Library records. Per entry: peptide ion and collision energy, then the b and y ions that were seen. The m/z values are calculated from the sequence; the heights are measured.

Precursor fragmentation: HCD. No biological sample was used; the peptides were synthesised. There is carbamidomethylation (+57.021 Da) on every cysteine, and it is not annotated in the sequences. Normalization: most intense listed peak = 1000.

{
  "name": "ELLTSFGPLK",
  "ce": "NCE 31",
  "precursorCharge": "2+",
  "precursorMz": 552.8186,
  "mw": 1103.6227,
  "mz": [147.113,243.134,260.197,281.173,324.689,356.218,357.250,414.271,431.755,457.266,488.297,561.340,648.372,691.366,749.419,862.503,958.524,975.587],
  "intensity": [302,590,25,4,2,55,198,414,14,17,11,390,730,2,1000,601,5,16],
  "label": ["y1","b2","y2","y5^2","y6^2","b3","y3","y4","y8^2","b4","y9^2","y5","y6","b6","y7","y8","b9","y9"]
}

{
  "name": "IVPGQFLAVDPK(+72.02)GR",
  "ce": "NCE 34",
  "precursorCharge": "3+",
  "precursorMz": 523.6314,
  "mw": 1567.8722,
  "mz": [175.119,213.160,232.140,265.158,322.672,432.257,495.293,529.309,642.361,644.336,743.405,755.445,814.442,826.482,927.526,1074.594,1259.674],
  "intensity": [82,125,45,227,22,52,17,1000,44,208,140,15,246,12,97,64,31],
  "label": ["y1","b2","y2","y4^2","y5^2","y3","b5","y4","b6","y5","y6","b7","y7","b8","y8","y9","y11"]
}

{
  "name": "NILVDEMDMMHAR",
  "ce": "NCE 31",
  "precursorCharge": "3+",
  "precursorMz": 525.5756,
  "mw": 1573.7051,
  "mz": [175.119,228.134,246.156,257.631,323.152,341.218,380.665,383.215,440.287,514.255,760.323],
  "intensity": [347,1000,130,4,43,256,4,161,46,177,40],
  "label": ["y1","b2","y2","y4^2","y5^2","b3","y6^2","y3","b4","y4","y6"]
}

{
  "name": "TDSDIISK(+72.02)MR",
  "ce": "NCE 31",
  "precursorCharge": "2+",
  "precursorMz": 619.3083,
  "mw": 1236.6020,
  "mz": [175.119,217.082,306.159,410.241,419.141,466.732,506.276,532.225,568.784,593.308,645.309,706.392,732.341,819.476,934.503,1021.535,1136.562],
  "intensity": [928,577,136,6,361,5,143,405,12,628,156,1000,47,323,173,451,119],
  "label": ["y1","b2","y2","y6^2","b4","b8^2","y3","b5","y9^2","y4","b6","y5","b7","y6","y7","y8","y9"]
}

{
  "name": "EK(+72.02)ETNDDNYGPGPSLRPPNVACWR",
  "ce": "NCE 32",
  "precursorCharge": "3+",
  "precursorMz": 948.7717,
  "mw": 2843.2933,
  "mz": [175.119,330.166,361.198,459.209,560.256,634.838,668.270,755.391,788.824,789.326,832.428,904.353,923.416,970.981,971.943,999.483,1018.396,1077.490,1086.008,1238.481],
  "intensity": [231,548,65,286,12,57,20,312,7,47,1000,79,15,79,45,79,13,85,9,6],
  "label": ["y1","b2","y2","b3","b4","y10^2","b11^2","y13^2","b14^2","b6","y15^2","b7","b16^2","y17^2","b17^2","y8","b8","b19^2","y19^2","b10"]
}

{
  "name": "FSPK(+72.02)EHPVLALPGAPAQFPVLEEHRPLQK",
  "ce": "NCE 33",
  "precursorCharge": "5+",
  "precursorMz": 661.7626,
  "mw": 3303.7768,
  "mz": [147.113,235.108,275.171,331.163,389.738,449.258,454.259,485.308,518.780,532.277,554.295,575.322,589.814,596.997,620.676,624.857,646.356,661.319,672.034,673.383,723.393,746.917,758.912,778.468,798.378,810.946,846.465,894.991,907.511,930.510,994.499,1007.547,1036.553,1107.583,1149.637,1178.620,1248.706,1291.704,1345.759,1492.827,1516.816],
  "intensity": [83,156,24,15,49,67,27,118,32,20,19,143,115,366,18,70,135,51,60,1000,107,479,77,156,73,285,251,437,119,23,40,96,181,69,188,243,63,367,308,74,39],
  "label": ["y1","b2","y2","b5^2","y6^2","y11^3","y7^2","y4","y8^2","b4","b9^2","y9^2","b10^2","y15^3","y16^3","y10^2","b11^2","b5","y18^3","y11^2","b13^2","y12^2","b14^2","y6","b6","y13^2","y14^2","y15^2","y7","y16^2","b8","y18^2","y8","b9","y9","b10","y10","b11","y11","y12","b14"]
}

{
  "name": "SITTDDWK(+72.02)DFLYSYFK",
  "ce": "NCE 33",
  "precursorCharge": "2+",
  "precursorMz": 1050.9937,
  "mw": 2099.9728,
  "mz": [147.113,201.123,294.181,302.171,457.245,544.277,707.340,819.352,820.424,967.492,1082.519,1282.635,1468.715,1583.742,1698.769],
  "intensity": [438,961,719,323,499,1000,903,62,435,486,937,612,243,166,153],
  "label": ["y1","b2","y2","b3","y3","y4","y5","b7","y6","y7","y8","y9","y10","y11","y12"]
}